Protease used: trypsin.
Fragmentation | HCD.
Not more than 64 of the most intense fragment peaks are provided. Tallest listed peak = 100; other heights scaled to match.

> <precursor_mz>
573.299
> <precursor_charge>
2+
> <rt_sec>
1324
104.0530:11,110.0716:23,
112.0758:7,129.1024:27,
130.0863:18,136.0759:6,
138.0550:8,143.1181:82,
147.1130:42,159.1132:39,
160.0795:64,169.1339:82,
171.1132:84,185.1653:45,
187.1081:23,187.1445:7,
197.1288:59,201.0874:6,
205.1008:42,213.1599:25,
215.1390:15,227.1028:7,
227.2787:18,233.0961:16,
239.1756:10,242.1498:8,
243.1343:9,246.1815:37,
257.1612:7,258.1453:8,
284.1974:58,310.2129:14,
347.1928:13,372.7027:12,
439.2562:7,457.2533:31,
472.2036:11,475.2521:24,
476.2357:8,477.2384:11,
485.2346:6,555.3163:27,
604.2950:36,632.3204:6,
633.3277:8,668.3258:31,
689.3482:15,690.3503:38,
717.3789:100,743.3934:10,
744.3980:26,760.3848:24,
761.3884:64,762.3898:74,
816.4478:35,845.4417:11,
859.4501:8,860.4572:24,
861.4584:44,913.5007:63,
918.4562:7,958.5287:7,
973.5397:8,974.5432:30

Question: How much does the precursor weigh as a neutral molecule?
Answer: Subtract 1.00728 from the m/z and multiply the result by 2: 1144.583 Da.

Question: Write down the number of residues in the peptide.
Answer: Number of residues: 11.

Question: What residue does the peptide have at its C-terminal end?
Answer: K, that is, lysine.

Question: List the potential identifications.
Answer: MTPVIEGGDVK
P(correct): 99%
Runners-up: none close

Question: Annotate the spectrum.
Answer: 717.3789 (y7), 913.5007 (y9), 147.1130 (y1), 205.1008 (a2), 246.1815 (y2), 604.2950 (y6), 816.4478 (y8), 457.2533 (y9++), 129.1024 (y1-H2O), 475.2521 (y5), 130.0863 (y1-NH3), 233.0961 (b2), 310.2129 (int(PVI)), 104.0530 (immonium M), 439.2562 (int(PVIE))

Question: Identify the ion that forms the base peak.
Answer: Peak at m/z 717.3789, assigned y7: the last 7 residues (IEGGDVK), charge 1+.

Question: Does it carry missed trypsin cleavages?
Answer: There are none.